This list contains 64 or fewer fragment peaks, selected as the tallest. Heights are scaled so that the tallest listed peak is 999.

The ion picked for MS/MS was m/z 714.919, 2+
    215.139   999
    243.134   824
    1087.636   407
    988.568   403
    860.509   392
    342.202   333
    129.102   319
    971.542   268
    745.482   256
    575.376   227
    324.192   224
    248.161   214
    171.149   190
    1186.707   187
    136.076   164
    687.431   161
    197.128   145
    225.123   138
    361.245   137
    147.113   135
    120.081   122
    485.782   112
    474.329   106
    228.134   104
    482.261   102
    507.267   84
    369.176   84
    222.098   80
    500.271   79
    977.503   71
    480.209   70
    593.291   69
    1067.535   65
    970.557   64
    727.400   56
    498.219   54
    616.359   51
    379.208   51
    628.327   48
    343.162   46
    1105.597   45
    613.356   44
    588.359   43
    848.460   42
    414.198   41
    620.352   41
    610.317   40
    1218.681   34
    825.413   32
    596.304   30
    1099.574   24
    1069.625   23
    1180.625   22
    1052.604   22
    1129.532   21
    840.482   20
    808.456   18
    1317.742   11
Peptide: EIVVQDGITLITK - high, 99%
Mods: none | Theoretical neutral mass: 1427.8235 Da | Backbone bonds with an ion: 10 of 12 | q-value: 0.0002 | Neutral mass: 1427.823 Da
Ion assignments: 147.113 -> y1, 248.161 -> y2, 361.245 -> y3, 474.329 -> y4, 575.376 -> y5, 745.482 -> y7, 860.509 -> y8, 988.568 -> y9, 1087.636 -> y10, 1186.707 -> y11, 243.134 -> b2, 342.202 -> b3, 129.102 -> y1-H2O, 970.557 -> y9-H2O, 971.542 -> y9-NH3, 485.782 -> y9-H2O++, 1069.625 -> y10-H2O, 225.123 -> b2-H2O, 324.192 -> b3-H2O, 215.139 -> a2, 228.134 -> int VQ, 343.162 -> int VQD, 414.198 -> int QDGI

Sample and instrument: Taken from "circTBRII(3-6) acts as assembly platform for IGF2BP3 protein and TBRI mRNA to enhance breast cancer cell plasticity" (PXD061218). The sample material stems from Homo sapiens. Experimental condition: strain: MDA-MB-231; material: cell lysate; extract: RNA pull-down with biotinylated antisense probe, on-bead tryptic digest. Proteins were digested with trypsin. How were the spectra acquired? On Orbitrap Exploris 480, using HCD.